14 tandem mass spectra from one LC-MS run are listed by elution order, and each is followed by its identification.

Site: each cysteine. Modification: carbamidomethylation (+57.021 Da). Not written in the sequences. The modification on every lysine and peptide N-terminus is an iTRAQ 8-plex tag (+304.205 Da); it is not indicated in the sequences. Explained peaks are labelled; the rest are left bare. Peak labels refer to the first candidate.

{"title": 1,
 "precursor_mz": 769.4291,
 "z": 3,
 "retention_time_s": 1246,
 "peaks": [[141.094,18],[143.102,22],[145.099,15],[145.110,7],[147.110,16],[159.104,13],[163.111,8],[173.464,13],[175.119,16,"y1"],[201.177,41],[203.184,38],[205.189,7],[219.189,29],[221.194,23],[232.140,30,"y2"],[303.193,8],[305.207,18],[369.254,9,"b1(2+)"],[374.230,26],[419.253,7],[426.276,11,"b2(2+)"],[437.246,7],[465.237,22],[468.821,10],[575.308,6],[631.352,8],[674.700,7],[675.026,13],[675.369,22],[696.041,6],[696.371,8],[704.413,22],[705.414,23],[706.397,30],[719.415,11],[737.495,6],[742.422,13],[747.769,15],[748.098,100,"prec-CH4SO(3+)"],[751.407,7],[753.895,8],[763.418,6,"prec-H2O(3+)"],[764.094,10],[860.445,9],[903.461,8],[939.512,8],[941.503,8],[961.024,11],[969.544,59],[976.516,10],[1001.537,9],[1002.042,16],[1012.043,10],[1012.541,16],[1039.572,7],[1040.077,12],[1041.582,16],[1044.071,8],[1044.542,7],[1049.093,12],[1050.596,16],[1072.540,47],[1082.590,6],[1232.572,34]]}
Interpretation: KNIEEKSGM(ox)EGR (confidence 90%)
Modifications: oxidation on M9
Elemental formula: C76[13C]21H168N27[15N]3O31S
Matched intensity: 16%
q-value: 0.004
Measured neutral mass: 2305.265 Da

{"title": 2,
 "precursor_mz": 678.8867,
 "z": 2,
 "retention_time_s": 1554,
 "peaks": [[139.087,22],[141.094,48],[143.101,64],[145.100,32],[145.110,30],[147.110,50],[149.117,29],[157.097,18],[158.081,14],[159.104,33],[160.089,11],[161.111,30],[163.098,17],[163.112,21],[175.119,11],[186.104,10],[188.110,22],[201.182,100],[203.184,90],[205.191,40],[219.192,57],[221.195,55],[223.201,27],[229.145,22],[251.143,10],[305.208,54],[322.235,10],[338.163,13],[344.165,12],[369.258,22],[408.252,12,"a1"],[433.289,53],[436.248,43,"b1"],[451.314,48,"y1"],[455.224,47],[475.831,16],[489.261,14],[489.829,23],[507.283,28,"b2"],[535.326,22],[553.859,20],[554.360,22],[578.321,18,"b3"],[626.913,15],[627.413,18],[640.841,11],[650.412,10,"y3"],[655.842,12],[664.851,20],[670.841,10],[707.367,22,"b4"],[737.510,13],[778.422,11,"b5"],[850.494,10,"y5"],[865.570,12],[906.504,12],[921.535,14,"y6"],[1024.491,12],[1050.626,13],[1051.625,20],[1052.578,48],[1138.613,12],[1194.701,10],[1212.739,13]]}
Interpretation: MAAEAQK (confidence 90%)
Modifications: only the fixed ones
Elemental formula: C44[13C]14H101N15[15N]2O17S
Matched intensity: 13%
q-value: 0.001
Measured neutral mass: 1355.759 Da

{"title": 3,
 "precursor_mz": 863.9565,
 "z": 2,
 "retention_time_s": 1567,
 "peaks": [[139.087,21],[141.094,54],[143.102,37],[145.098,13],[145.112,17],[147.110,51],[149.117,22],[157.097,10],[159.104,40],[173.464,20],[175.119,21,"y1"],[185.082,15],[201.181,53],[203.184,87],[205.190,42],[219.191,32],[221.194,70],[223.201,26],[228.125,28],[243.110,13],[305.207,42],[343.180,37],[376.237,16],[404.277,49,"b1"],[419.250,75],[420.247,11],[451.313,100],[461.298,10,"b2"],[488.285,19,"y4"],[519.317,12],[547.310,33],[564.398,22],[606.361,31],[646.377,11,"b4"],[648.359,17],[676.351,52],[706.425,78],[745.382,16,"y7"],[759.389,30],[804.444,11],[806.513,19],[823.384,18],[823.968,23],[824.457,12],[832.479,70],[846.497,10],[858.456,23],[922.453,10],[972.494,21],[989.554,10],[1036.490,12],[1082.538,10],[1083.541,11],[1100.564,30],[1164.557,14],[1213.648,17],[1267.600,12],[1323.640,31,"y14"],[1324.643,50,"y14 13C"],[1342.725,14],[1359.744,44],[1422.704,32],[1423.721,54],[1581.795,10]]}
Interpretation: VGGQAGAHGAEALER (confidence 90%)
Modifications: only the fixed ones
Elemental formula: C65[13C]7H119N24[15N]O24
Matched intensity: 11%
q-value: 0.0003
Measured neutral mass: 1725.898 Da

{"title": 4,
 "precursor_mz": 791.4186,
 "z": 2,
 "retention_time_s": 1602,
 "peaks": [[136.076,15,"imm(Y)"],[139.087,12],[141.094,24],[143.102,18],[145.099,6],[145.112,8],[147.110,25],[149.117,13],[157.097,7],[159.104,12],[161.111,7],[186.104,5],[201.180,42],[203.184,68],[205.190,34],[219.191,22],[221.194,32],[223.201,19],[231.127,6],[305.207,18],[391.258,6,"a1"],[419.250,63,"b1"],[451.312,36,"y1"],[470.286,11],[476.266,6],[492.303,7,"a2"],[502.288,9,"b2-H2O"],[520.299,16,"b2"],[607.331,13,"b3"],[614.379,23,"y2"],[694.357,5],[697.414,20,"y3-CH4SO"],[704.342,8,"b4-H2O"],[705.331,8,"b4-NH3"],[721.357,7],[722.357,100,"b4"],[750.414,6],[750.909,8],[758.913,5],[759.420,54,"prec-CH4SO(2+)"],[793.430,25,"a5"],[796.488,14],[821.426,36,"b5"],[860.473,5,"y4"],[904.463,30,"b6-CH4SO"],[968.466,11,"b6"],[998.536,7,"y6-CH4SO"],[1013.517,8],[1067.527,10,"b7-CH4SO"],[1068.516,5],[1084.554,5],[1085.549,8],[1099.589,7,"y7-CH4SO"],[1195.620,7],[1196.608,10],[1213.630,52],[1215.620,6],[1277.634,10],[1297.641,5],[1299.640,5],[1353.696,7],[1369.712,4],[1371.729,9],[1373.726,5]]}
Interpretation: NTSDVM(ox)YK (confidence 99%)
Modifications: oxidation on M6
Elemental formula: C54[13C]14H112N16[15N]2O22S
Matched intensity: 47%
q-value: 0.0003
Measured neutral mass: 1580.823 Da

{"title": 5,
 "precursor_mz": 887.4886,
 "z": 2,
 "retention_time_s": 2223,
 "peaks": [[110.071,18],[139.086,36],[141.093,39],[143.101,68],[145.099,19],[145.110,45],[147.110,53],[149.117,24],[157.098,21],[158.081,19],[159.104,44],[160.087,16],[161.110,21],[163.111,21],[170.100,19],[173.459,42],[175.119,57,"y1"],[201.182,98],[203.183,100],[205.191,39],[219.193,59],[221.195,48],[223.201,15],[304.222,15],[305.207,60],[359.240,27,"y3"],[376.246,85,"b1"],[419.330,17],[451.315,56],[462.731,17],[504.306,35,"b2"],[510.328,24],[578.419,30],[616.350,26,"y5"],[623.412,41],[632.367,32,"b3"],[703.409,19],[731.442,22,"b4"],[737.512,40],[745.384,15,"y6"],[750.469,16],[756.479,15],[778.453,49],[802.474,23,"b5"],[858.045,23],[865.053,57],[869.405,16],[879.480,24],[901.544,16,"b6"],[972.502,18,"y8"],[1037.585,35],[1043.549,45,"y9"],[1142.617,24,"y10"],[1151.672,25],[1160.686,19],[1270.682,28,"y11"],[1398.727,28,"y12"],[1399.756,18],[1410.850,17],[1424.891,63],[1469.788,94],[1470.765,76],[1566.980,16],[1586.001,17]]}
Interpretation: AQQVAVQEQEIAR (confidence 99%)
Modifications: only the fixed ones
Elemental formula: C68[13C]7H128N23[15N]O25
Matched intensity: 21%
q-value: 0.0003
Measured neutral mass: 1772.963 Da

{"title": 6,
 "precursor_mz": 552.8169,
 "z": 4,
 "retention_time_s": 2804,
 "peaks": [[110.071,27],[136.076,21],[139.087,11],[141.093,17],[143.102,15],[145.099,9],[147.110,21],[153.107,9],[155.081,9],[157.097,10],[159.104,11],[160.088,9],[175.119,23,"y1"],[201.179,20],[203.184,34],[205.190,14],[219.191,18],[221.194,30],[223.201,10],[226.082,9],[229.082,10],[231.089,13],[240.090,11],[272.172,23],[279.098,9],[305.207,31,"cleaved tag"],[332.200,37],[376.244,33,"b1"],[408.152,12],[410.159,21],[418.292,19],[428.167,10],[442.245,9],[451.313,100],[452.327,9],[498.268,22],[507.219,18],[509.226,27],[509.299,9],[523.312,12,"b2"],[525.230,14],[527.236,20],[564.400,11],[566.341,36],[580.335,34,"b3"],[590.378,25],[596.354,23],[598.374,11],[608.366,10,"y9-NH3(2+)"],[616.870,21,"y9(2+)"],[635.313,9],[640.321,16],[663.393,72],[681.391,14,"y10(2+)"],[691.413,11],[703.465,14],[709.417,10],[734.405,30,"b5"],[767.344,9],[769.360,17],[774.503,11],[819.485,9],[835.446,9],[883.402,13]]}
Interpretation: AFGPGLEGGLVNKANR (confidence 90%)
Modifications: only the fixed ones
Elemental formula: C84[13C]14H162N28[15N]2O27
Matched intensity: 17%
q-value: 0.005
Measured neutral mass: 2207.238 Da

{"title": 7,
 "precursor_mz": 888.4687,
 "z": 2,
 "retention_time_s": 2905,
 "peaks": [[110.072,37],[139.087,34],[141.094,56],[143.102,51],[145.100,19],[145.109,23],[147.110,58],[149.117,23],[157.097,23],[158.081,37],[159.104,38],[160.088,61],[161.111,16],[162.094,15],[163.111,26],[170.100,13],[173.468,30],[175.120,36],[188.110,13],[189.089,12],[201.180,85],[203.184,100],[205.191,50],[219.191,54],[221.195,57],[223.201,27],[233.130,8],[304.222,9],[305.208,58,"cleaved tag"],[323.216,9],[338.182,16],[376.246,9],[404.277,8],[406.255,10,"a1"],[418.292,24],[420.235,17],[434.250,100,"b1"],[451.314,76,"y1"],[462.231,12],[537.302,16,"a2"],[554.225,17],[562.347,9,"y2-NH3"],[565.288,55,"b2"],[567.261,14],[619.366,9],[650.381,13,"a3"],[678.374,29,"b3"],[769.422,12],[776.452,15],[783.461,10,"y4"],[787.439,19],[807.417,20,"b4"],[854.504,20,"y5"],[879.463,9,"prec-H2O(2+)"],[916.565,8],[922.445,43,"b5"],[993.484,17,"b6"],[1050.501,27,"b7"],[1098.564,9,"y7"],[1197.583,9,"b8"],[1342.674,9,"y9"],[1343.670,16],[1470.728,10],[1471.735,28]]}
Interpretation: EMIEDAGFQK (confidence 99%)
Modifications: only the fixed ones
Elemental formula: C64[13C]14H126N18[15N]2O24S
Matched intensity: 30%
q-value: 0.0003
Measured neutral mass: 1774.923 Da

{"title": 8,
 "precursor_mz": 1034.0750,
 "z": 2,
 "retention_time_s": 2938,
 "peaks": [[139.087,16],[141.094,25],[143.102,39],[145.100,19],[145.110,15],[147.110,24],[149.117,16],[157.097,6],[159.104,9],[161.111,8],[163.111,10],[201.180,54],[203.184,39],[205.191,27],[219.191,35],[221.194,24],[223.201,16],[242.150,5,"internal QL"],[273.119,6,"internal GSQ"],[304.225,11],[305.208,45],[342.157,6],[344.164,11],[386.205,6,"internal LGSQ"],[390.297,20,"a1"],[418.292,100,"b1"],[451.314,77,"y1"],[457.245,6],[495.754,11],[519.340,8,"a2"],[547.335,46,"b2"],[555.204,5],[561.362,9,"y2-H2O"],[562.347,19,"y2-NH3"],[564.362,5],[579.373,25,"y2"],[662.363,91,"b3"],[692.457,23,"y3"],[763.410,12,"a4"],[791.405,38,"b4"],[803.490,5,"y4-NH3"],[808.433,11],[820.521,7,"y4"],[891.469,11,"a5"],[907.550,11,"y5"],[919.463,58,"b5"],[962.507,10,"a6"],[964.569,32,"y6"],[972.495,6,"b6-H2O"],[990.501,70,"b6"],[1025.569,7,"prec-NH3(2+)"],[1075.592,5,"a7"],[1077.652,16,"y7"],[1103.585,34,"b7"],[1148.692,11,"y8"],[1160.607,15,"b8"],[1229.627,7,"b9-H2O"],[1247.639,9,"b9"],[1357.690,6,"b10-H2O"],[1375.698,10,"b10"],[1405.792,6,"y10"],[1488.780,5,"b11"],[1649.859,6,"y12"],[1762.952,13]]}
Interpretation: IEDEQALGSQLQK (confidence 99%)
Modifications: only the fixed ones
Elemental formula: C75[13C]14H151N23[15N]2O30
Matched intensity: 62%
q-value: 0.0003
Measured neutral mass: 2066.135 Da

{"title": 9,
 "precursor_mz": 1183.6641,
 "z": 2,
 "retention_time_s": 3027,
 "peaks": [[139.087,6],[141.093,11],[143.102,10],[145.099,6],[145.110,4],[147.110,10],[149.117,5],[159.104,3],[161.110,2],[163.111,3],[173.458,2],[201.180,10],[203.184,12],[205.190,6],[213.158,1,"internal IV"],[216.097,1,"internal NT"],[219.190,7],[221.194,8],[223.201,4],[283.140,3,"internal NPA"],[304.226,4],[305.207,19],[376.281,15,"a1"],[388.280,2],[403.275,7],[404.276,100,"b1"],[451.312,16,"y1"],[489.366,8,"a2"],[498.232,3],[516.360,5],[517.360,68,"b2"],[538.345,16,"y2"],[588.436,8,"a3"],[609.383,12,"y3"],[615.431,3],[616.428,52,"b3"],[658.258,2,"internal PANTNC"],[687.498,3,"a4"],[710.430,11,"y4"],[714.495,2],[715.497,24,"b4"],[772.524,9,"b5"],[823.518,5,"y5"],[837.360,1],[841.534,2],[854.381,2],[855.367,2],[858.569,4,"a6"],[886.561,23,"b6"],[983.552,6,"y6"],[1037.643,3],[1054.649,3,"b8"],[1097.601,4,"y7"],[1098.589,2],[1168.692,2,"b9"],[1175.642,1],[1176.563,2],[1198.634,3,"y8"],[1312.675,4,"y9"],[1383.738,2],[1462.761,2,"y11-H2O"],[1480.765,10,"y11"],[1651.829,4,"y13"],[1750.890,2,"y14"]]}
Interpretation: VIVVGNPANTNCLTASK (confidence 99%)
Modifications: only the fixed ones
Elemental formula: C88[13C]14H176N28[15N]2O31S
Matched intensity: 72%
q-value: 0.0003
Measured neutral mass: 2365.314 Da

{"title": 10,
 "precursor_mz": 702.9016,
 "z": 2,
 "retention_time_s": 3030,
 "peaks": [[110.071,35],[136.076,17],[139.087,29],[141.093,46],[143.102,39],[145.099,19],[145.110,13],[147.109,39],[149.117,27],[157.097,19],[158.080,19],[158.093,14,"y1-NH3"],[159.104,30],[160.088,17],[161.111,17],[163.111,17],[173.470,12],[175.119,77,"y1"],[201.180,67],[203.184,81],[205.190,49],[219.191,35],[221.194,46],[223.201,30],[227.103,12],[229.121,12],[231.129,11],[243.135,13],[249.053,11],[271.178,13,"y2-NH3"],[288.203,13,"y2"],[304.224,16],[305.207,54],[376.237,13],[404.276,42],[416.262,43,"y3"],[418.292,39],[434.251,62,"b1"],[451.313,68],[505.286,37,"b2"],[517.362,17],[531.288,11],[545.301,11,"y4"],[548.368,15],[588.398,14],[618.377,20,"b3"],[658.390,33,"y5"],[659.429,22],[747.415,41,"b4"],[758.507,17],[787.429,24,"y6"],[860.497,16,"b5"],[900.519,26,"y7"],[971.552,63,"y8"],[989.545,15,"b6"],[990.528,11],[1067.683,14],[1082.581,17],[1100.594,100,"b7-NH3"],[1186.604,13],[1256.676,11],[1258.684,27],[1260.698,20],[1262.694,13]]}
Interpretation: EALELEQLR (confidence 99%)
Modifications: only the fixed ones
Elemental formula: C54[13C]7H105N16[15N]O20
Matched intensity: 33%
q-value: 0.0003
Measured neutral mass: 1403.789 Da

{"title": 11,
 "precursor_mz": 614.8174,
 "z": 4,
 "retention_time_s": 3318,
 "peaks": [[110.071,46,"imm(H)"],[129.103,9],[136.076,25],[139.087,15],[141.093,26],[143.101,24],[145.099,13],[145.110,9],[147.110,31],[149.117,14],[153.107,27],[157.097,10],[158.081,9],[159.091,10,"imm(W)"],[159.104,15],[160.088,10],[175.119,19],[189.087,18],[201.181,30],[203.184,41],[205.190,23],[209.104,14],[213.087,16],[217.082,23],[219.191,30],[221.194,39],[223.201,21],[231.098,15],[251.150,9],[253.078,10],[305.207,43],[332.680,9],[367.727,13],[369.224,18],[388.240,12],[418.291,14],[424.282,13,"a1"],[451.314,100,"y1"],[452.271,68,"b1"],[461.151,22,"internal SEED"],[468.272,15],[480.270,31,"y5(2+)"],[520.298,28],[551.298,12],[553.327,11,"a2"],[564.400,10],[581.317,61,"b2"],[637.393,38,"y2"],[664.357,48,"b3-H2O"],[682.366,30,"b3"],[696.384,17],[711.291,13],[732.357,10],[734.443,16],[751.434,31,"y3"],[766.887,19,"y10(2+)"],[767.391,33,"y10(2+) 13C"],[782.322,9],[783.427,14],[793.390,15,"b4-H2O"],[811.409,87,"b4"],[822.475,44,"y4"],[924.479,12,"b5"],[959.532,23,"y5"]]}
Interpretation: FETEISEEDIHANWK (confidence 99%)
Modifications: only the fixed ones
Elemental formula: C96[13C]14H166N26[15N]2O35
Matched intensity: 48%
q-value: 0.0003
Measured neutral mass: 2455.240 Da

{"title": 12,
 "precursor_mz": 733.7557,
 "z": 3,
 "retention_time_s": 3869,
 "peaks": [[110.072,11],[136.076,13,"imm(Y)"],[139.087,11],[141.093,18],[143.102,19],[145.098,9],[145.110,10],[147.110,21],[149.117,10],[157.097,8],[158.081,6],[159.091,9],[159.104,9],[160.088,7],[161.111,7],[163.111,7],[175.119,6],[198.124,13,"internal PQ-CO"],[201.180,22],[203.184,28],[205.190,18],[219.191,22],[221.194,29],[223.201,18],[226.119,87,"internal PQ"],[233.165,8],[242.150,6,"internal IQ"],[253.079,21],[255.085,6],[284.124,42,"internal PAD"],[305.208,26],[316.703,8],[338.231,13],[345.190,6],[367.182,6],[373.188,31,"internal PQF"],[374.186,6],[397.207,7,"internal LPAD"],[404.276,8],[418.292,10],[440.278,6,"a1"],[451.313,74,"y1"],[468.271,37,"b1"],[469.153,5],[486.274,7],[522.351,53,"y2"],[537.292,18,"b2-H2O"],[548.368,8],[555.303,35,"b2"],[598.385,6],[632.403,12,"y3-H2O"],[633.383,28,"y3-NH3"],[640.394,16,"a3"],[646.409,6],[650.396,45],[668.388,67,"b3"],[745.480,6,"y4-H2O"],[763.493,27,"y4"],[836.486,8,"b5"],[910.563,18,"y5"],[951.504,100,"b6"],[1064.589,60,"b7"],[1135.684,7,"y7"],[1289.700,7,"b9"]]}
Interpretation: YSLPADLPQFIQAK (confidence 99%)
Modifications: only the fixed ones
Elemental formula: C89[13C]14H163N23[15N]2O27
Matched intensity: 61%
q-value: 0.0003
Measured neutral mass: 2198.245 Da

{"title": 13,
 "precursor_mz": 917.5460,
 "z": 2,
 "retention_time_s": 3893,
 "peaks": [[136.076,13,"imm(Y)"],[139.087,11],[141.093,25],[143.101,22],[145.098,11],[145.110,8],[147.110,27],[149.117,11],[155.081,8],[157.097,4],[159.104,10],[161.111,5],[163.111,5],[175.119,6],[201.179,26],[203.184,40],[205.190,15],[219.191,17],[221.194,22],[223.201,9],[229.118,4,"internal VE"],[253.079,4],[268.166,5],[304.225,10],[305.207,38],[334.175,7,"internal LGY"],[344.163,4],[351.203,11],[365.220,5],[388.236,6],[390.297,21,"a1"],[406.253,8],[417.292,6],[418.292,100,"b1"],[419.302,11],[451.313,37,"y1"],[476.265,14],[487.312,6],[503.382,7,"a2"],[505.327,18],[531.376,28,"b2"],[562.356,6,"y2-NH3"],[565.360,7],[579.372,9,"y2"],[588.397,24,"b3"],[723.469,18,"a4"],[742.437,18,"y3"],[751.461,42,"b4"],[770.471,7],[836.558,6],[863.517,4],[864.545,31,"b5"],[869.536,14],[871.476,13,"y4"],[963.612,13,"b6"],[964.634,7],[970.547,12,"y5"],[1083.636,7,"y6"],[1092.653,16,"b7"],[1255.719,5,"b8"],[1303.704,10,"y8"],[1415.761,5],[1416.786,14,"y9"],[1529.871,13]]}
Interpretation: ILGYIVEYQK (confidence 99%)
Modifications: only the fixed ones
Elemental formula: C73[13C]14H140N18[15N]2O22
Matched intensity: 48%
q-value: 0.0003
Measured neutral mass: 1833.077 Da

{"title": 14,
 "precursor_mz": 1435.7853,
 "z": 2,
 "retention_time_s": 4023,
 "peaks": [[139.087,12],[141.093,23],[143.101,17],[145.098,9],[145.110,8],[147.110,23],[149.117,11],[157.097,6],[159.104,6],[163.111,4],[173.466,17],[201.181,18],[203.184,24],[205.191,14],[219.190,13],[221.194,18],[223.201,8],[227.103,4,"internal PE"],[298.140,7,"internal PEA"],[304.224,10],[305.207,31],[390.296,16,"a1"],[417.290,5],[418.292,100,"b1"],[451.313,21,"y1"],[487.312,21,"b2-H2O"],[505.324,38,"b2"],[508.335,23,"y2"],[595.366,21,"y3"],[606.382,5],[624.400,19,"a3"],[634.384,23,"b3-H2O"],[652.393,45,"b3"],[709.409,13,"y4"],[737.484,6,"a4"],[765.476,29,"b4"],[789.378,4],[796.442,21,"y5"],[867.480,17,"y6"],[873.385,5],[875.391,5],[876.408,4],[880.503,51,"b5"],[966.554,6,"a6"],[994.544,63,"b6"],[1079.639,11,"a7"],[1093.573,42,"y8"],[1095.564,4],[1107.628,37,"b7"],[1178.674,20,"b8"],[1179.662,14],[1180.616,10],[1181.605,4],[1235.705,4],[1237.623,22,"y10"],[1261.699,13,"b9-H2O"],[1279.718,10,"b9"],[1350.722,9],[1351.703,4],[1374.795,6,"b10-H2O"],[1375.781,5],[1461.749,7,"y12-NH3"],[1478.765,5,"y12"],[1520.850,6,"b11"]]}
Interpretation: ISFIDNIATLQLGSPEASNSGK (confidence 99%)
Modifications: only the fixed ones
Elemental formula: C112[13C]14H208N32[15N]2O41
Matched intensity: 67%
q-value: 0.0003
Measured neutral mass: 2869.556 Da

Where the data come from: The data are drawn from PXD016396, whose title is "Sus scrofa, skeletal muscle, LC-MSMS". Sample from Sus scrofa domesticus. Weaned piglets were fed a control diet (1.31% lysine), a lysine-deficient diet (0.83%), or a lysine-deficient diet followed by rescue with the control level, to test whether satellite cells and the mTORC1 pathway mediate lysine-driven muscle growth. Longissimus dorsi muscle from day 28 was analysed by 8-plex iTRAQ proteomics, with the three diet groups multiplexed in each run. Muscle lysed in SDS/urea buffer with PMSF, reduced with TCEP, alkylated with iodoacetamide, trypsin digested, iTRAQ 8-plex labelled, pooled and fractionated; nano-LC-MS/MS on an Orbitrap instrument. Conditions of this sample: run type: fraction series; strain: Duroc x Landrace x Large White crossbred; material: longissimus dorsi skeletal muscle; multiplexed diets: control (1.31% lysine), lysine deficiency (0.83% lysine), lysine rescue, pooled reference; fraction: 8. Protein digestion was performed with trypsin. Mass spectrometer: Orbitrap Fusion. Fragmentation method: HCD.